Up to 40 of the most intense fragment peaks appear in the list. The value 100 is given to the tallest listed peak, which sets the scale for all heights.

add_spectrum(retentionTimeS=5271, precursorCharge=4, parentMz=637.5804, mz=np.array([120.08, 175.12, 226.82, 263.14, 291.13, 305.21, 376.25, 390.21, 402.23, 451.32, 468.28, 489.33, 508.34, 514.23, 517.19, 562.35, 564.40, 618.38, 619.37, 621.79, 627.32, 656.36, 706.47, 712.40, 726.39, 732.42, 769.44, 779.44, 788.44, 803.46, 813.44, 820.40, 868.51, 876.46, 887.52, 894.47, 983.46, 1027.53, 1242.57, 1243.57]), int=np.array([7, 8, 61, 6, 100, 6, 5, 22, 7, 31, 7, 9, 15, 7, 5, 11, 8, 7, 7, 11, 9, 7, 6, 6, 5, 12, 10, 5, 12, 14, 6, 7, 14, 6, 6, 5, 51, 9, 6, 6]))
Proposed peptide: [TMTpro]-ALENALLEFPGC[Carbamidomethyl]AMVISHDR, probability 99%
Elemental formula: C105[13C]7H180N28[15N]2O33S2 | Calculated monoisotopic mass: 2546.2946 Da | Error: -0.8 ppm | Share of listed intensity explained: 21% | Backbone bonds with an ion: 10 of 19 | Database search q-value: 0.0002 | Residues whose order the peaks leave open: L6-F9, P10-M14, S17-D19
What each peak is: 120.08 [F immonium], 175.12 [y1], 305.21 [whole tag], 376.25 [b1], 489.33 [b2], 514.23 [y4], 618.38 [b3], 621.79 [y11²⁺], 627.32 [y5], 726.39 [y6], 732.42 [b4], 803.46 [b5], 1242.57 [y11], 1243.57 [y11 M+1]

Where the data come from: Peptides were generated by digestion with trypsin. Note that the instrument was Orbitrap Fusion Lumos.